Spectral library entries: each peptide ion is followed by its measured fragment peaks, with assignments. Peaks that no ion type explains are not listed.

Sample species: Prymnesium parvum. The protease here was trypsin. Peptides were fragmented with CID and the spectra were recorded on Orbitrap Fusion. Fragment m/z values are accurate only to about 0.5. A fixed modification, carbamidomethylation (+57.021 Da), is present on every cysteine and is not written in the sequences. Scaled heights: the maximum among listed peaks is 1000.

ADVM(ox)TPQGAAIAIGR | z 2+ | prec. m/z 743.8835
232.0 ... 230 y2
416.2 ... 717 y4
417.2 ... 116 y4 13C
433.2 ... 171 b4
516.2 ... 250 b5-H2O
529.2 ... 123 y5
534.2 ... 285 b5
582.4 ... 208 y6-H2O
728.5 ... 167 y8
734.9 ... 1000 p-H2O++
870.4 ... 155 b9-NH3
953.6 ... 508 y10
954.6 ... 320 y10 13C
1054.6 ... 178 y11
1055.5 ... 146 y11 13C
1142.5 ... 152 b12
1255.6 ... 381 b13
Posterior probability: 0.99

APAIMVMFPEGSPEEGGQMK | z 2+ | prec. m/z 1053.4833
353.2 ... 36 b4
484.3 ... 70 b5
520.4 ... 30 y5
555.5 ... 37 a6
583.4 ... 69 b6
649.3 ... 52 y6
686.5 ... 32 a7
714.5 ... 207 b7
762.5 ... 38 y14++
833.4 ... 43 a8
843.5 ... 35 b8-H2O
861.5 ... 521 b8
862.4 ... 75 b8 13C
875.6 ... 77 y8
962.3 ... 61 y9
1019.6 ... 75 y10
1044.7 ... 84 p-H2O++
1087.6 ... 31 b10
1148.4 ... 37 y11
1227.6 ... 61 y12-H2O
1231.8 ... 72 b12
1232.7 ... 35 b12 13C
1245.5 ... 1000 y12
1246.6 ... 456 y12 13C
1392.6 ... 348 y13
1457.6 ... 33 b14
1523.7 ... 210 y14
1622.7 ... 152 y15
1623.6 ... 72 y15 13C
1753.7 ... 82 y16
1754.8 ... 34 y16 13C
Posterior probability: 0.99

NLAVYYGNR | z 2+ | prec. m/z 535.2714
200.2 ... 473 a2
211.1 ... 160 b2-NH3
228.2 ... 876 b2
281.1 ... 206 b3-H2O
289.2 ... 195 y2
299.2 ... 885 b3
346.2 ... 332 y3
398.3 ... 1000 b4
509.3 ... 410 y4
526.8 ... 551 p-H2O++
672.3 ... 802 y5
763.4 ... 267 b7-H2O
842.5 ... 380 y7
Posterior probability: 0.99